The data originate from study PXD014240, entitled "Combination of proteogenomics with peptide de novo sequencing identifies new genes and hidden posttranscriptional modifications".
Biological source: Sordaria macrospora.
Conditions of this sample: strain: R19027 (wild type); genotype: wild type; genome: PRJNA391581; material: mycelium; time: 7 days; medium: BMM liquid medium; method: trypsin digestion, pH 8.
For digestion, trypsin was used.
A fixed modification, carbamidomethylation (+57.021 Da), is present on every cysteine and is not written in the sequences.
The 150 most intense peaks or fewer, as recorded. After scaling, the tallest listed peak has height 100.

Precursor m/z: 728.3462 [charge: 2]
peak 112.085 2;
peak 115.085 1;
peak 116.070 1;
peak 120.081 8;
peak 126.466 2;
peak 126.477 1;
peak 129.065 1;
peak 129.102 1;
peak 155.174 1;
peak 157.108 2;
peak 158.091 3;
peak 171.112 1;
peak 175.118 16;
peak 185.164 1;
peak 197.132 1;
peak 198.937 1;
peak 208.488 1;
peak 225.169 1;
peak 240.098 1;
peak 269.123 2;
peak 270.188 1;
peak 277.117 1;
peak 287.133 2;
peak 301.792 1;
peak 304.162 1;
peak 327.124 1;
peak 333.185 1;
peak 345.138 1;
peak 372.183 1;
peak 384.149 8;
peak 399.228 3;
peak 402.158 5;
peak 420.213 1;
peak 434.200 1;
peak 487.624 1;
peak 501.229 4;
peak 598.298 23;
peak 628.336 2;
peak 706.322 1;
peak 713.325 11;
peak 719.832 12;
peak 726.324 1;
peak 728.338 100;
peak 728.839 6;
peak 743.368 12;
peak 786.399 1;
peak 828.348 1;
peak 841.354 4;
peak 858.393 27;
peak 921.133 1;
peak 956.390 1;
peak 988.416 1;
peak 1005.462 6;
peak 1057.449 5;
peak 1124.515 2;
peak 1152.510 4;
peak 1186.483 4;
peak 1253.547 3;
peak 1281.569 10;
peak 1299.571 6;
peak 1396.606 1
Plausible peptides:
1. RLETQDDFFER: 99%
Mods: none
Molecular formula: C63H94N18O22
Calculated monoisotopic mass: 1454.6790 Da
Precursor error: -0.8 ppm
Share of listed intensity explained: 86%
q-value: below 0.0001
Source protein: Nuclear pore complex protein (SMACR_08474, A0A8S8ZLP7)
Taxon: Sordaria macrospora
Measured neutral mass: 1454.678 Da
Peak assignments: immonium R-NH3 (112.085), immonium F (120.081), y1-H2O (157.108), y1-NH3 (158.091), y1 (175.118), b2 (270.188), int. FE (277.117), y2-NH3 (287.133), y2 (304.162), int. TQD (345.138), b6++ (372.183), b3 (399.228), y3-NH3 (434.200), y4 (598.298), b5 (628.336), y5 (713.325), precursor-NH3++ (719.832), b6-NH3 (726.324), precursor++ (728.338), precursor++ 13C (728.839), b6 (743.368), y6 (828.348), b7-NH3 (841.354), b7 (858.393), y7 (956.390), b8-NH3 (988.416), b8 (1005.462), y8 (1057.449), b9 (1152.510), y9 (1186.483), b10 (1281.569), y10 (1299.571)